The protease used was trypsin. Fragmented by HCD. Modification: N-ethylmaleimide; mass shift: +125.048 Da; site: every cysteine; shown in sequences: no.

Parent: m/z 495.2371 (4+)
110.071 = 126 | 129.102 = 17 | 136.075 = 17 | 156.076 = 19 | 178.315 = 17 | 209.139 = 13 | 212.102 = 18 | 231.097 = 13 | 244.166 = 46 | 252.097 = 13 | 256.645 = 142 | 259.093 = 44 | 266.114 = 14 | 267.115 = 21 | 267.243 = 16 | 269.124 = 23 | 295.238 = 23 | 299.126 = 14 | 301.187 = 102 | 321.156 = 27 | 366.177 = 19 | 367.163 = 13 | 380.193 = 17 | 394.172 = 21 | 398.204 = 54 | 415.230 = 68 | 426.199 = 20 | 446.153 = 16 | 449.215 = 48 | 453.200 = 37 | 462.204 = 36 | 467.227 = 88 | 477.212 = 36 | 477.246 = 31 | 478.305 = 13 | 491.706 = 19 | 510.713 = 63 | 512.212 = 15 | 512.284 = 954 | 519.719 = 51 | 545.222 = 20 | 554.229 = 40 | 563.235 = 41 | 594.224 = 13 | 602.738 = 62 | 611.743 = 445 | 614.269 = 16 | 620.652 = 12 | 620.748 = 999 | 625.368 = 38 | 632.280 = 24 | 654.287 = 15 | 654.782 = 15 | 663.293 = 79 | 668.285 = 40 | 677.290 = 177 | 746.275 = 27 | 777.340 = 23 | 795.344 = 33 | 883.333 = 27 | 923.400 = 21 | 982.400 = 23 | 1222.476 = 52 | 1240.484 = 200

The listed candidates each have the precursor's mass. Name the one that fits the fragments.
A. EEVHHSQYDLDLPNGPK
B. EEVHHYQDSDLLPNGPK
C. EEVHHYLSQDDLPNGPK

Candidate B, EEVHHYQDSDLLPNGPK. The b and y ions that match come to 10 for A, 16 for B and 10 for C.

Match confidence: secure, 99%
Fragment annotation: immonium H at 110.071; y1-H2O at 129.102; immonium Y at 136.075; int(PN) at 212.102; a2 at 231.097; y2 at 244.166; y5 2+ at 256.645; b2 at 259.093; int(PNG) at 269.124; y3 at 301.187; int(EVH) at 366.177; y4-NH3 at 398.204; y4 at 415.230; int(QDSD) at 446.153; b7-H2O 2+ at 453.200; b7 2+ at 462.204; b4-H2O at 477.212; b8-H2O 2+ at 510.713; y5 at 512.284; b8 2+ at 519.719; b9-H2O 2+ at 554.229; b9 2+ at 563.235; b10-H2O 2+ at 611.743; b5-H2O at 614.269; b10 2+ at 620.748; y6 at 625.368; b5 at 632.280; b11-H2O 2+ at 668.285; b11 2+ at 677.290; b6-H2O at 777.340; b6 at 795.344; b7 at 923.400; b10-H2O at 1222.476; b10 at 1240.484